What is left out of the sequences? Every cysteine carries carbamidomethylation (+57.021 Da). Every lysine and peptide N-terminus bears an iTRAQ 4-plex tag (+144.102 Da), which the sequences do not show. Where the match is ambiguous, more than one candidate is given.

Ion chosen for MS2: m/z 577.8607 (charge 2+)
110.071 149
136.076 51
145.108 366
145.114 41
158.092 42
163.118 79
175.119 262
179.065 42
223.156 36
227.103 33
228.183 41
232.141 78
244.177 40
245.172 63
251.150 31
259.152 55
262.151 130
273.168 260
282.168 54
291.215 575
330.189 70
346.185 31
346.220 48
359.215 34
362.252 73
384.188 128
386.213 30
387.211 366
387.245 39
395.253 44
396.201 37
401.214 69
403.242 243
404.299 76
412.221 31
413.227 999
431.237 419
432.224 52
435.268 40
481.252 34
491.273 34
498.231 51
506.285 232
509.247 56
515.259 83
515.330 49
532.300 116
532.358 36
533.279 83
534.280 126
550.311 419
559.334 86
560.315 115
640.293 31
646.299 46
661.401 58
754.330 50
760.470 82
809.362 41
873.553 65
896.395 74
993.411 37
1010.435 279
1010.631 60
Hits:
1. HIVEQIK | 99%
Formula: C47[13C]6H91N13[15N]2O13 | Theoretical neutral mass: 1153.7063 Da | Share of listed intensity explained: 20% | Bonds covered: 6 of 6 | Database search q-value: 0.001 | Measured neutral mass: 1153.707 Da | Order not fixed by the main ion series: none
Assigned peaks:
110.071 149 Imm-H
136.076 51 none
145.108 366 cleaved tag
145.114 41 none
158.092 42 none
163.118 79 none
175.119 262 none
179.065 42 none
223.156 36 none
227.103 33 none
228.183 41 none
232.141 78 none
244.177 40 none
245.172 63 none
251.150 31 none
259.152 55 none
262.151 130 none
273.168 260 none
282.168 54 b1
291.215 575 y1
330.189 70 none
346.185 31 none
346.220 48 none
359.215 34 none
362.252 73 none
384.188 128 none
386.213 30 none
387.211 366 none
387.245 39 none
395.253 44 b2
396.201 37 none
401.214 69 none
403.242 243 none
404.299 76 y2
412.221 31 none
413.227 999 none
431.237 419 none
432.224 52 none
435.268 40 none
481.252 34 none
491.273 34 none
498.231 51 none
506.285 232 none
509.247 56 none
515.259 83 none
515.330 49 y3-NH3
532.300 116 none
532.358 36 y3
533.279 83 none
534.280 126 none
550.311 419 none
559.334 86 none
560.315 115 none
640.293 31 none
646.299 46 none
661.401 58 y4
754.330 50 none
760.470 82 y5
809.362 41 none
873.553 65 y6
896.395 74 none
993.411 37 none
1010.435 279 none
1010.631 60 none

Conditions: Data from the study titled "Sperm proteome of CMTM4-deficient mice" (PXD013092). Material from Mus musculus was analysed. Sample details: material: sperm; itraq mix: Cmtm4 knockout and wild type. The digesting enzyme was trypsin. Acquired on Q Exactive.